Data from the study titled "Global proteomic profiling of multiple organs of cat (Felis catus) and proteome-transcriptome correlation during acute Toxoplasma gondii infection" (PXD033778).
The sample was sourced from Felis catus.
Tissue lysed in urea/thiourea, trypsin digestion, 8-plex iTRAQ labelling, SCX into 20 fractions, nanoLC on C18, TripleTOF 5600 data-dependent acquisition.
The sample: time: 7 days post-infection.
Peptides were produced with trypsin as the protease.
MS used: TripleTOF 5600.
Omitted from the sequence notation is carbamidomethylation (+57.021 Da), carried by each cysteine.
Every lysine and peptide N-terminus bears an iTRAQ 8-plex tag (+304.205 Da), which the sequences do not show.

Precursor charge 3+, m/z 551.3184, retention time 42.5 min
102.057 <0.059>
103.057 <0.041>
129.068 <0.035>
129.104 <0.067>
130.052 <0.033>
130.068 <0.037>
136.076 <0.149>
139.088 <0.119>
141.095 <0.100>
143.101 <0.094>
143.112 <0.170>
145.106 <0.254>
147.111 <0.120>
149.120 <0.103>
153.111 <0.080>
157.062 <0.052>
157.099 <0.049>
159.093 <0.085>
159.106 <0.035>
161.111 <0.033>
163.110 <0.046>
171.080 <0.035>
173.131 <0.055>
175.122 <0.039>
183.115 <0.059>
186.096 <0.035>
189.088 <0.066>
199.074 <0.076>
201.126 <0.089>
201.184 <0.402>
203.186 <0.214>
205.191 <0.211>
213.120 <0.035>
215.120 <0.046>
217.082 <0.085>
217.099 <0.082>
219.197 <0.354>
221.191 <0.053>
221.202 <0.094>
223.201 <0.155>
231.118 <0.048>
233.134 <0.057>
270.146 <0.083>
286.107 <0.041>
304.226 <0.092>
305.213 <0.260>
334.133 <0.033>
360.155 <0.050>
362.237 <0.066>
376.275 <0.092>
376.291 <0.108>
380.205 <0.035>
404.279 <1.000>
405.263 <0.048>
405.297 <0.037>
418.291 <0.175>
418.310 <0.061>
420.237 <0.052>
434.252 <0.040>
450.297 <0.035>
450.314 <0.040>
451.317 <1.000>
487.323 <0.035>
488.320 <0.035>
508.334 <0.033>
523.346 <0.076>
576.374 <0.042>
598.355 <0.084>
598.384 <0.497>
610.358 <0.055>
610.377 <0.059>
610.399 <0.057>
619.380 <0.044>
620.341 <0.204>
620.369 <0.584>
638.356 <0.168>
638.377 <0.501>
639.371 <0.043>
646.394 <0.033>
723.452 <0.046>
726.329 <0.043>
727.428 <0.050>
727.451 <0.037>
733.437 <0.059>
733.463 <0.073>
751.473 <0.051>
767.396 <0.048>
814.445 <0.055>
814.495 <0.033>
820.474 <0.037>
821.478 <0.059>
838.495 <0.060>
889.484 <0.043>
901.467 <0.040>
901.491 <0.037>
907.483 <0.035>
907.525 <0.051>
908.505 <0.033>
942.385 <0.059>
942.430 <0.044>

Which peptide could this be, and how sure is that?
VFSLSSEFK [99%]

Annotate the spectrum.
y1 +K 451.317
y2 +F 598.384
y3 +E 727.428
y5 +SS 901.491
b1 +V 404.279
b3 +FS 638.377
b4 +L 751.473
b5 +S 838.495
b3-H2O 620.369
b5-H2O 820.474
b6-H2O 907.525
a2 523.346
a3 610.377
intact tag 305.213

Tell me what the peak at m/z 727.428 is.
The ion observed at m/z 727.428 is y3. It represents the last 3 residues (EFK), charge 1+.

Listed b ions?
b1, b3, b4 and b5.

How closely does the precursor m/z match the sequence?
A theoretical m/z of 551.3220 puts the error at -6.6 ppm.